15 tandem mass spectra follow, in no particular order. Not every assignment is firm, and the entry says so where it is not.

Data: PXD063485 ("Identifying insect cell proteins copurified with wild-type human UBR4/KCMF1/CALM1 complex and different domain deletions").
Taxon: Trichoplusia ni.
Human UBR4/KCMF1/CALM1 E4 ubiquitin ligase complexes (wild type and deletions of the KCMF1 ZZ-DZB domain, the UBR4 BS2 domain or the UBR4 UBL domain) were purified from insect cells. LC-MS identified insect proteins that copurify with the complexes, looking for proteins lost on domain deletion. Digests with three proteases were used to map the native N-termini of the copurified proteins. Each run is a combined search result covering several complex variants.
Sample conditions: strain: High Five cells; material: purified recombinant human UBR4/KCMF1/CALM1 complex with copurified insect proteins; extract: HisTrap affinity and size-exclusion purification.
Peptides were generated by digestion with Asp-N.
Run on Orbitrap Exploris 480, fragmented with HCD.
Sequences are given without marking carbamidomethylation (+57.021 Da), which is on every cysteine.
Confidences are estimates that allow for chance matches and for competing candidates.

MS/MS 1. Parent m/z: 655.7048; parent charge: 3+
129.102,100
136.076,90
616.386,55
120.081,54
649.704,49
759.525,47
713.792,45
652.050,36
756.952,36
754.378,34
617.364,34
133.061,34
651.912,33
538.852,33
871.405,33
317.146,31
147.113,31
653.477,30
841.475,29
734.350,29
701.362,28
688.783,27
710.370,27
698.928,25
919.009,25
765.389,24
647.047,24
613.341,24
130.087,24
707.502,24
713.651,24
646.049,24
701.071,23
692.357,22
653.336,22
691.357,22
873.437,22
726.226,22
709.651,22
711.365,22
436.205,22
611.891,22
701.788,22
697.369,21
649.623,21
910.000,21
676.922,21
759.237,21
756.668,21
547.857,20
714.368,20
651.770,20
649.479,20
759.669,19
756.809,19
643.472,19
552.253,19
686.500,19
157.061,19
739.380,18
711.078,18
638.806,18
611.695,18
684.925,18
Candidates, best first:
1. DLRNLKLKLHSFESHK, probability 0.90
Calculated monoisotopic mass: 1964.0956 Da; Share of listed intensity explained: 31%; Organism: Trichoplusia ni; Residues whose order the peaks leave open: L2-K6, L7-L9, S11-S14
Peak identities: 120.081 is imm F; 129.102 is y1-H2O; 130.087 is y1-NH3; 147.113 is y1; 436.205 is y7^2+; 538.852 is b9-H2O^2+; 547.857 is b9^2+; 613.341 is y10^2+; 616.386 is b10^2+; 617.364 is y15^3+; 649.704 is prec-H2O^3+; 734.350 is y6; 841.475 is b14^2+; 871.405 is y7; 910.000 is b15^2+

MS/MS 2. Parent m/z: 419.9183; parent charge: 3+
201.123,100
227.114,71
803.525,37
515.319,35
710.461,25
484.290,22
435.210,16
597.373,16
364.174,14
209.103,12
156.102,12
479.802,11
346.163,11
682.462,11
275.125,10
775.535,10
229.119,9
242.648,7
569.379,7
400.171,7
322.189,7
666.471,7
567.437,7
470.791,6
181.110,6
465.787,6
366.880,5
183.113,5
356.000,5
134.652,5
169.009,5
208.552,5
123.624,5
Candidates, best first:
1. DIVRLLIAHHA, probability 0.99
Calculated monoisotopic mass: 1256.7353 Da; Share of listed intensity explained: 73%; Organism: Trichoplusia ni; Residues whose order the peaks leave open: D1-I2, H10-A11
Peak identities: 201.123 is a2; 209.103 is y2-H2O; 227.114 is y2; 229.119 is b2; 242.648 is b4^2+; 275.125 is int HH; 322.189 is int IAH; 346.163 is y3-H2O; 364.174 is y3; 435.210 is y4; 465.787 is y8^2+; 484.290 is b4; 515.319 is y9^2+; 569.379 is a5; 597.373 is b5; 682.462 is a6; 710.461 is b6

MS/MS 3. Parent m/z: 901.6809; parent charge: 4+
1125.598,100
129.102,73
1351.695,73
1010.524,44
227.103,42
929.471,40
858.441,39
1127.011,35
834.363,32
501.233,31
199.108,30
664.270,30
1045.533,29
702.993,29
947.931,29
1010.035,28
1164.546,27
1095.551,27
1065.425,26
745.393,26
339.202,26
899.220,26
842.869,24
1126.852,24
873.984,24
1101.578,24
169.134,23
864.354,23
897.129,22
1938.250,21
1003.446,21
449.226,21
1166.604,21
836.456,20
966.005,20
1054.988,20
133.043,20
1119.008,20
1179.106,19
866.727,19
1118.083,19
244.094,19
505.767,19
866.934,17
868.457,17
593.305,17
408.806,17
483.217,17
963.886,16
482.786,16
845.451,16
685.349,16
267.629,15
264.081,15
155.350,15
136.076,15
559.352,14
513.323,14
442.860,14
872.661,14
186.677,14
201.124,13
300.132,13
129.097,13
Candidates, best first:
1. DRNYDAENSKQEFSPLQTEPEPVAETRNELP, probability 0.90
Calculated monoisotopic mass: 3602.6761 Da; Share of listed intensity explained: 36%; Organism: Trichoplusia ni; Residues whose order the peaks leave open: D1-D5, A6-E7, N8-S9, K10-S14, P15-L16, Q17-E19, P20-E21, P22-V23, E25-P31
Peak identities: 136.076 is imm Y; 339.202 is int PLQ; 505.767 is y9-H2O^2+; 664.270 is b5; 834.363 is b14-NH3^2+; 842.869 is b14^2+; 858.441 is y7; 864.354 is b7; 929.471 is y8; 947.931 is b16^2+; 1003.446 is b17-NH3^2+; 1010.524 is y9-H2O; 1065.425 is b9; 1125.598 is y10; 1127.011 is b19^2+; 1351.695 is y12

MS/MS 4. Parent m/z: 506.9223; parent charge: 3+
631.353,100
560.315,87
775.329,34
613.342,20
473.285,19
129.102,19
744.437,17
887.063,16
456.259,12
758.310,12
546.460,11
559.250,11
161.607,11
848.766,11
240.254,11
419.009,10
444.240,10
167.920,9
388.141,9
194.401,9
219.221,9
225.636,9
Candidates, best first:
1. DKWESEIASNIRA, probability 0.90
Calculated monoisotopic mass: 1517.7474 Da; Share of listed intensity explained: 68%; Organism: Trichoplusia ni; Residues whose order the peaks leave open: D1-E4, S5-E6, N10-A13
Peak identities: 456.259 is y4-NH3; 473.285 is y4; 559.250 is b4; 560.315 is y5; 613.342 is y6-H2O; 631.353 is y6; 744.437 is y7; 758.310 is b6-NH3; 775.329 is b6

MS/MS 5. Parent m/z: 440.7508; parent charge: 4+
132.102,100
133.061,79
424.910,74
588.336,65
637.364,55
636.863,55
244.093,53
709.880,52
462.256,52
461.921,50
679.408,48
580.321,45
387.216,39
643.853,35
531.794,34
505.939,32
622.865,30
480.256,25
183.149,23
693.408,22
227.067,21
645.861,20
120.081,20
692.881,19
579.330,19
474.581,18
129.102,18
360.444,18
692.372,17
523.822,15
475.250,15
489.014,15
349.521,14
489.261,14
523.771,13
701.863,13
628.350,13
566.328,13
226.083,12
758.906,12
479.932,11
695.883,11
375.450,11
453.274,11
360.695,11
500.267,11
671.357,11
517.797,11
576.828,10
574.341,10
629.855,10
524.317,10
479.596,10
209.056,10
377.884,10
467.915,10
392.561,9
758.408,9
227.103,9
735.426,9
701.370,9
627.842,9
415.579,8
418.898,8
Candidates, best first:
1. DQLLIRQERHEPLL, probability 0.90
Calculated monoisotopic mass: 1758.9741 Da; Share of listed intensity explained: 33%; Organism: Trichoplusia ni; Residues whose order the peaks leave open: D1-Q2, L3-R9, H10-E11
Peak identities: 132.102 is y1; 226.083 is b2-H2O; 227.067 is b2-NH3; 244.093 is b2; 453.274 is y4-H2O; 505.939 is b12^3+; 576.828 is b9^2+; 580.321 is y9-H2O^2+; 636.863 is y10-H2O^2+; 637.364 is y10-H2O^2+ M+1; 693.408 is y11-H2O^2+; 701.370 is b11-NH3^2+; 709.880 is b11^2+; 758.408 is b12^2+; 758.906 is b12^2+ M+1

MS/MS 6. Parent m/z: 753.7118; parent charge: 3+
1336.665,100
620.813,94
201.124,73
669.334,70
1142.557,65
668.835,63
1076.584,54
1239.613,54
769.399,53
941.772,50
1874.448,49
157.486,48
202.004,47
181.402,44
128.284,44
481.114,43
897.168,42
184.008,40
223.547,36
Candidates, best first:
1. DIPMPGALQPPPEFPSRAPANG, probability 0.60
Peak identities: 201.124 is a2; 668.835 is y13^2+; 669.334 is y13^2+ M+1; 769.399 is y8; 1142.557 is y11; 1239.613 is y12; 1336.665 is y13

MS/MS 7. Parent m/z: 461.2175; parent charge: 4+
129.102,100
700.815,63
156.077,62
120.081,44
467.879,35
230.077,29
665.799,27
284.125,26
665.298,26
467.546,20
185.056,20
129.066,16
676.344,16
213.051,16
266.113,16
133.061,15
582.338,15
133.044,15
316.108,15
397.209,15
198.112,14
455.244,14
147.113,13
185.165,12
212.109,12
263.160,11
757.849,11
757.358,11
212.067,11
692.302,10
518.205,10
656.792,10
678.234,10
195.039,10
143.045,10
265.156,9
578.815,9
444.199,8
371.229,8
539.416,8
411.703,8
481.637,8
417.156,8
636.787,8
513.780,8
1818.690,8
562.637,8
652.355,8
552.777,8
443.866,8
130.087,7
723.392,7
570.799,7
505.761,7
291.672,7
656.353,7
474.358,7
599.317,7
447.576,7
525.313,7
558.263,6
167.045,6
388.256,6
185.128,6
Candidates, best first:
1. DNVIAGFRYKCTTCH, probability 0.99
Calculated monoisotopic mass: 1840.8349 Da; Share of listed intensity explained: 41%; Organism: Trichoplusia ni; Residues whose order the peaks leave open: D1-N2, F7-K10
Peak identities: 120.081 is imm F; 133.044 is imm C(cam); 156.077 is y1; 212.067 is b2-H2O; 213.051 is b2-NH3; 230.077 is b2; 316.108 is y2; 417.156 is y3; 443.866 is y10^3+; 444.199 is y10^3+ M+1; 467.546 is y11^3+; 518.205 is y4; 636.787 is y9^2+; 665.298 is y10^2+; 665.799 is y10^2+ M+1; 678.234 is y5; 692.302 is y11-NH3^2+; 700.815 is y11^2+; 757.358 is y12^2+

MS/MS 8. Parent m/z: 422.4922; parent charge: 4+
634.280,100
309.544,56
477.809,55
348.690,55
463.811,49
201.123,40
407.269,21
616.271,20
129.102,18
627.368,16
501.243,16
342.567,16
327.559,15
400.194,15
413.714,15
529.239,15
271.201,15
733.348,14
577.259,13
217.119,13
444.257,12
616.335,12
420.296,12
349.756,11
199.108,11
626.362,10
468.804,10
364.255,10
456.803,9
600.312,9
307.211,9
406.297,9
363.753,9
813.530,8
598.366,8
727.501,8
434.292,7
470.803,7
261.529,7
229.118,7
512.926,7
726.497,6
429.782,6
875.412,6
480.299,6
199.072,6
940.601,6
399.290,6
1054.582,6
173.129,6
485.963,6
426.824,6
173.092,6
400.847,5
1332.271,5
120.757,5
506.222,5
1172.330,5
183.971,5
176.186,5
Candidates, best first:
1. DIKRKSIIVGARDES, probability 0.90
Calculated monoisotopic mass: 1685.9424 Da; Share of listed intensity explained: 33%; Organism: Trichoplusia ni; Residues whose order the peaks leave open: D1-I2, R4-I8, R12-S15
Peak identities: 201.123 is a2; 229.118 is b2; 400.194 is int GARD; 444.257 is y12^3+; 468.804 is b8-H2O^2+; 477.809 is b8^2+; 506.222 is y4; 577.259 is y5; 616.271 is y6-H2O; 634.280 is y6; 733.348 is y7

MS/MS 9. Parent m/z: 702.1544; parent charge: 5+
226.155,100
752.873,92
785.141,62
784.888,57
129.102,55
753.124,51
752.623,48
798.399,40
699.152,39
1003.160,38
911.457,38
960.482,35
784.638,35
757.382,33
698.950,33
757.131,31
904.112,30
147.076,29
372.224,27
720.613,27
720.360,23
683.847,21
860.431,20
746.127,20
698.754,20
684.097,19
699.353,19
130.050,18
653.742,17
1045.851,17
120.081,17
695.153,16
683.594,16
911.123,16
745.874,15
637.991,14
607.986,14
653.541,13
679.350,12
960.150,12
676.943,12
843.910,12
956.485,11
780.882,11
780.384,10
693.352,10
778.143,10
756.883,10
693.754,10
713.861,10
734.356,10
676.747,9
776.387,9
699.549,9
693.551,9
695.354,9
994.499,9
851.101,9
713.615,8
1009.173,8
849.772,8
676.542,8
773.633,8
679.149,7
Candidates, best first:
1. DEWRPAERQTPTKPKDNLRPEGEFEQPKQ, probability 0.90
Calculated monoisotopic mass: 3505.7338 Da; Share of listed intensity explained: 34%; Organism: Trichoplusia ni; Residues whose order the peaks leave open: E2-T12, P14-K15, D16-E23, P27-K28
Peak identities: 120.081 is imm F; 130.050 is y1-NH3; 147.076 is y1; 372.224 is y3; 637.991 is y16^3+; 679.149 is y28^5+; 679.350 is y28^5+ M+1; 698.754 is prec-NH3^5+; 698.950 is prec-NH3^5+ M+1; 699.152 is prec-NH3^5+ M+2; 699.353 is prec-NH3^5+ M+3; 720.360 is y12-H2O^2+; 734.356 is b12^2+; 776.387 is y6; 798.399 is b13^2+; 843.910 is y14^2+; 911.123 is b23^3+; 911.457 is b23^3+ M+1; 956.485 is y16^2+; 960.150 is b24^3+; 960.482 is b24^3+ M+1; 1003.160 is b25^3+; 1045.851 is b26^3+

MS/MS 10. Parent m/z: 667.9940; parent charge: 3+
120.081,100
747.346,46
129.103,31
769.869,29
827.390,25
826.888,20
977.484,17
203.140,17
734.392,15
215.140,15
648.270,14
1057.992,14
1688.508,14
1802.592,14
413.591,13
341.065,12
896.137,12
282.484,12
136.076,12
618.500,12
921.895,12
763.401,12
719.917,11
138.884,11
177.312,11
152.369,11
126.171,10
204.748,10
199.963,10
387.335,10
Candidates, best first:
1. DRNDFVKTNFSVDNFLA, probability 0.90
Calculated monoisotopic mass: 2000.9592 Da; Share of listed intensity explained: 45%; Organism: Trichoplusia ni; Residues whose order the peaks leave open: D1-F5, K7-D13, L16-A17
Peak identities: 120.081 is imm F; 203.140 is y2; 648.270 is b5; 747.346 is b6; 769.869 is b13^2+; 826.888 is b14^2+; 827.390 is b14^2+ M+1

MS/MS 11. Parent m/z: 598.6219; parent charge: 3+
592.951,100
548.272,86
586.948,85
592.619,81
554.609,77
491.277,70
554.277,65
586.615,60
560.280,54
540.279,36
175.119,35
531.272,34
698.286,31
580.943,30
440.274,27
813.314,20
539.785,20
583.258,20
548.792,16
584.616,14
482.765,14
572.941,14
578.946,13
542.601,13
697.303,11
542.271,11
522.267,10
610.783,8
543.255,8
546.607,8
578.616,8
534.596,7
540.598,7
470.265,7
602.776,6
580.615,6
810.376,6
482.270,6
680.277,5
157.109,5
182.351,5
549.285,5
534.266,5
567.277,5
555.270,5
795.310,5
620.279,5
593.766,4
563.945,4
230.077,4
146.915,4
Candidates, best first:
1. DHRSSDDRRNDKHR, probability 0.90
Calculated monoisotopic mass: 1792.8426 Da; Share of listed intensity explained: 47%; Organism: Trichoplusia ni; Residues whose order the peaks leave open: H2-S5, R8-N10, K12-H13
Peak identities: 157.109 is y1-H2O; 175.119 is y1; 230.077 is int ND; 440.274 is y3; 482.270 is y7-H2O^2+; 482.765 is y7-NH3^2+; 491.277 is y7^2+; 539.785 is y8-H2O^2+; 540.279 is y8-NH3^2+; 548.792 is y8^2+; 560.280 is y13^3+; 583.258 is b5; 592.619 is prec-H2O^3+; 592.951 is prec-NH3^3+; 620.279 is b10^2+; 680.277 is b6-H2O; 698.286 is b6; 795.310 is b7-H2O; 810.376 is b13^2+; 813.314 is b7

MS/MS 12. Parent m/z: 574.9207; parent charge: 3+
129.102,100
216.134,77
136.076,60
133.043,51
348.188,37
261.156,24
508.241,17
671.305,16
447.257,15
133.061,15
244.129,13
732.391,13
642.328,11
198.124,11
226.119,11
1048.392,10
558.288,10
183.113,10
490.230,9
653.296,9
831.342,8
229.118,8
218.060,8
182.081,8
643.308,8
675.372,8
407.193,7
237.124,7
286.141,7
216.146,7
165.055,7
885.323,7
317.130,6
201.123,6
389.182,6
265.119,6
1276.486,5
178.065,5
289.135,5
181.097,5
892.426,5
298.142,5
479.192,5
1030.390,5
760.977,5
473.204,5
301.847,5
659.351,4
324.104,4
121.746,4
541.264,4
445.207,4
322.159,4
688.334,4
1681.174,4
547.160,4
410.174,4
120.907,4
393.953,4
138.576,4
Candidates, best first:
1. DKYTYCCGVEVSKN, probability 0.99
Calculated monoisotopic mass: 1721.7389 Da; Share of listed intensity explained: 65%; Residues whose order the peaks leave open: D1-K2, V9-E10
Peak identities: 133.043 is imm C(cam); 133.061 is y1; 136.076 is imm Y; 201.123 is int VE-CO; 216.134 is a2; 218.060 is int CG; 226.119 is b2-H2O; 229.118 is int VE; 237.124 is int YT-CO; 244.129 is b2; 261.156 is y2; 265.119 is int YT; 286.141 is int GVE; 317.130 is int CGV; 324.104 is int YC; 348.188 is y3; 389.182 is b3-H2O; 407.193 is b3; 447.257 is y4; 490.230 is b4-H2O; 508.241 is b4; 558.288 is y5-H2O; 643.308 is a5; 653.296 is b5-H2O; 671.305 is b5; 675.372 is y6; 732.391 is y7; 831.342 is b6; 892.426 is y8; 1048.392 is b8

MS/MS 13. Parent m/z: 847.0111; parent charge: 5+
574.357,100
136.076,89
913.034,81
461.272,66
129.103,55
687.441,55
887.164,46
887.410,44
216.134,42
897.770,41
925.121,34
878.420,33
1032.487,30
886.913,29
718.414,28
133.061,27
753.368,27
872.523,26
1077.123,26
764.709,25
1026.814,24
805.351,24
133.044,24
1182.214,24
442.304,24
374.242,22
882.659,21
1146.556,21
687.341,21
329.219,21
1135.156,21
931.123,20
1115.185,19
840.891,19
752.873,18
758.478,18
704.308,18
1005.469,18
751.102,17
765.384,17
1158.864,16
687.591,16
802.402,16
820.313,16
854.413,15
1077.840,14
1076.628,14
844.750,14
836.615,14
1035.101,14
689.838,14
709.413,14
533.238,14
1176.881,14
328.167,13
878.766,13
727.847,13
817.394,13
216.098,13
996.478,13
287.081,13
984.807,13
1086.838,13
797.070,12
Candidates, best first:
1. DRVQNACYEVLREGKSLTGDLGGNGTCSGYTNAIISKLN, probability 0.90
Calculated monoisotopic mass: 4230.0434 Da; Share of listed intensity explained: 41%; Organism: Trichoplusia ni; Residues whose order the peaks leave open: D1-R12, G14-D20, G22-T26, C27-G29, K37-L38
Peak identities: 133.044 is imm C(cam); 133.061 is y1; 136.076 is imm Y; 329.219 is int KSL; 374.242 is y3; 442.304 is int IISK; 461.272 is y4; 574.357 is y5; 687.441 is y6; 752.873 is b12^2+; 753.368 is b12^2+ M+1; 758.478 is y7; 764.709 is b20^3+; 802.402 is b21^3+; 817.394 is b13^2+; 872.523 is y8; 931.123 is b26^3+; 1032.487 is b29^3+; 1086.838 is b30^3+; 1146.556 is b20^2+; 1182.214 is b33^3+

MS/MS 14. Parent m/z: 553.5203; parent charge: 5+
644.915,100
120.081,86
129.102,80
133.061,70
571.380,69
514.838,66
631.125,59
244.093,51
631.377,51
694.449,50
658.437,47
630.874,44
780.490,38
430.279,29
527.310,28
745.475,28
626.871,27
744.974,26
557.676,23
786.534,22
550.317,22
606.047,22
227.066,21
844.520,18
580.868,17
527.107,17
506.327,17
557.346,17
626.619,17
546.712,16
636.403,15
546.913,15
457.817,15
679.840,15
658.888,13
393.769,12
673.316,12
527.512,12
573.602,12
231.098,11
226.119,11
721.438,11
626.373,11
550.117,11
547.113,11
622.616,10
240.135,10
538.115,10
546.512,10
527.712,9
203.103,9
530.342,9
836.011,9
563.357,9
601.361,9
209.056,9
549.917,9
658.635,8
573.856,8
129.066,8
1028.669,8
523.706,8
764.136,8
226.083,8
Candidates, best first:
1. DQTEKAFQKQATVFLNKKGGLKRK, probability 0.99
Calculated monoisotopic mass: 2762.5555 Da; Share of listed intensity explained: 62%; Organism: Trichoplusia ni; Residues whose order the peaks leave open: D1-Q2, T3-E4, F7-Q8, G19-K24
Peak identities: 120.081 is imm F; 129.102 is y1-H2O; 203.103 is int TE-CO; 226.083 is b2-H2O; 227.066 is b2-NH3; 231.098 is int TE; 244.093 is b2; 393.769 is y7^2+; 430.279 is y11^3+; 457.817 is y8^2+; 506.327 is y9-NH3^2+; 514.838 is y9^2+; 549.917 is prec-H2O^5+; 550.117 is prec-NH3^5+; 550.317 is prec-NH3^5+ M+1; 571.380 is y10^2+; 606.047 is y16^3+; 636.403 is y11-NH3^2+; 644.915 is y11^2+; 658.437 is y6; 673.316 is b6; 679.840 is b12-H2O^2+; 694.449 is y12^2+; 721.438 is y19^3+; 744.974 is y13^2+; 745.475 is y13^2+ M+1; 764.136 is y20^3+; 780.490 is y14^2+; 786.534 is y7; 836.011 is y15-NH3^2+; 844.520 is y15^2+; 1028.669 is y9

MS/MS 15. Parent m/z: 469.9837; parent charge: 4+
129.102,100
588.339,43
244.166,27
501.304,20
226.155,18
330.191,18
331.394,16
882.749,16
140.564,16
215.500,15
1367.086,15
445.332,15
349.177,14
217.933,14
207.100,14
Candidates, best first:
1. DDVKSEKAESEASEKPK, probability 0.90
Calculated monoisotopic mass: 1875.9062 Da; Share of listed intensity explained: 62%; Organism: Trichoplusia ni; Residues whose order the peaks leave open: D1-E11, E14-K15, P16-K17
Peak identities: 129.102 is y1-H2O; 226.155 is y2-H2O; 244.166 is y2; 330.191 is y6^2+; 501.304 is y4; 588.339 is y5